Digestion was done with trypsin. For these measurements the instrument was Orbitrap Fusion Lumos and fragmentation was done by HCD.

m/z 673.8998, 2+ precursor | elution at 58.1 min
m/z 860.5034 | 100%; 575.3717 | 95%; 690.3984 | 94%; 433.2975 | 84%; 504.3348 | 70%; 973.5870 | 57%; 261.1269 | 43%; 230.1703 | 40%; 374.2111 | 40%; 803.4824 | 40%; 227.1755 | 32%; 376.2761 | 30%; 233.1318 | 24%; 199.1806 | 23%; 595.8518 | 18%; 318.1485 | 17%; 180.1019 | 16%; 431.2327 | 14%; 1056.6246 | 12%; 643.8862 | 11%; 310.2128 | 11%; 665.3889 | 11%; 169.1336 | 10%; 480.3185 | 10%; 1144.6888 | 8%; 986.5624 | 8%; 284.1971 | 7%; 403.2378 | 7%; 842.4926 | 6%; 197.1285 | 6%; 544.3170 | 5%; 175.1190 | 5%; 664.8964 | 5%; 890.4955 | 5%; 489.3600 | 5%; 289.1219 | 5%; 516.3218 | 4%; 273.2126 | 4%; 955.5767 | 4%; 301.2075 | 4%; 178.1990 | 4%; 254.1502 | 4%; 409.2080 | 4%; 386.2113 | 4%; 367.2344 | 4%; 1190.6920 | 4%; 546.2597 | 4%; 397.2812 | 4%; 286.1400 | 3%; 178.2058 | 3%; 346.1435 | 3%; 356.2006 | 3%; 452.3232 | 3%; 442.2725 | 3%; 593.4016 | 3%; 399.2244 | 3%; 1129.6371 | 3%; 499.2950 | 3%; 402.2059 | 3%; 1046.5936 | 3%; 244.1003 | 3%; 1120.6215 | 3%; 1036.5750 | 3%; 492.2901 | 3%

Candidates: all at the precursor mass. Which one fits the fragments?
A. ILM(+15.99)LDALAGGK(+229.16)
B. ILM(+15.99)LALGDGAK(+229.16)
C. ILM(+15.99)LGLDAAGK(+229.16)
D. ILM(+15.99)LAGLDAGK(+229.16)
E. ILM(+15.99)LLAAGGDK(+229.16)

C, which is ILM(+15.99)LGLDAAGK(+229.16). Counting the matched b and y ions gives 7 for A, 7 for B, 12 for C, 8 for D and 6 for E.

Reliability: 99%
Marked peaks: 860.50 y7; 575.37 y4; 690.40 y5; 433.30 y2; 504.33 y3; 973.59 y8; 261.13 int. LM(+15.99); 230.17 tag ion; 374.21 b3; 803.48 y6; 227.18 b2; 376.28 y1; 233.13 int. LM(+15.99)-CO; 199.18 a2; 318.15 int. M(+15.99)LG; 431.23 int. LM(+15.99)LG; 1056.62 y9-CH4SO; 310.21 b3-CH4SO; 665.39 prec-NH3²⁺; 480.32 b5-CH4SO; 284.20 int. LGL; 842.49 y7-H2O; 544.32 b5; 664.90 prec-H2O²⁺; 516.32 a5; 955.58 y8-H2O; 286.14 int. GLD; 356.20 b3-H2O; 593.40 b6-CH4SO; 399.22 int. LGLD; 1120.62 y9